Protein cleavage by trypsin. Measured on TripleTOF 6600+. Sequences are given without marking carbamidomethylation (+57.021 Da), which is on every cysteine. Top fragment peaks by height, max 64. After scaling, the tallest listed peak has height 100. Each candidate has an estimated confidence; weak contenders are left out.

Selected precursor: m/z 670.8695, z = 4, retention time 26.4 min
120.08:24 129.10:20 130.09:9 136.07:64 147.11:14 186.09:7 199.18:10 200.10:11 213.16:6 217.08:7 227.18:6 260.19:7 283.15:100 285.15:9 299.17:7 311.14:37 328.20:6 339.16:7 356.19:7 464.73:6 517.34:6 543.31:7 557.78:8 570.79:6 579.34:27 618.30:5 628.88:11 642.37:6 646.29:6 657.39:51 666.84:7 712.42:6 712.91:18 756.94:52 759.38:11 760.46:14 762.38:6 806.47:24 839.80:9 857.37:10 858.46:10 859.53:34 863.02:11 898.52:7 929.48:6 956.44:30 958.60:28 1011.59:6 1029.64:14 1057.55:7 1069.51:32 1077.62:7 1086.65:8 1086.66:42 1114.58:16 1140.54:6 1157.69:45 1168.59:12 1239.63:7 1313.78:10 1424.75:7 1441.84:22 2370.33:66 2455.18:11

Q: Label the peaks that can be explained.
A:
147.11 y1
260.19 y2
517.34 y5
760.46 y7
859.53 y8
958.60 y9
1029.64 y10
1086.65 y11
1157.69 y12
579.34 y12^2
628.88 y13^2
1313.78 y14
657.39 y14^2
1441.84 y15
756.94 y16^2
806.47 y17^2
863.02 y18^2
1077.62 y22^2
2370.33 y24
839.80 y25^3
311.14 b2
857.37 b7
956.44 b8
1069.51 b9
1168.59 b10
1239.63 b11
762.38 b14^2
129.10 y1-H2O
130.09 y1-NH3
712.42 y15-H2O^2
712.91 y15-NH3^2
283.15 a2
186.09 QG internal
200.10 AQ internal
213.16 VL internal
217.08 SE internal
285.15 QGV internal
120.08 imm. F
136.07 imm. Y

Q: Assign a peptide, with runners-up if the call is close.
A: YFSESDKVLVAQGVAGAVVDKGSIIK
Match probability: 99%
Other contenders: nothing close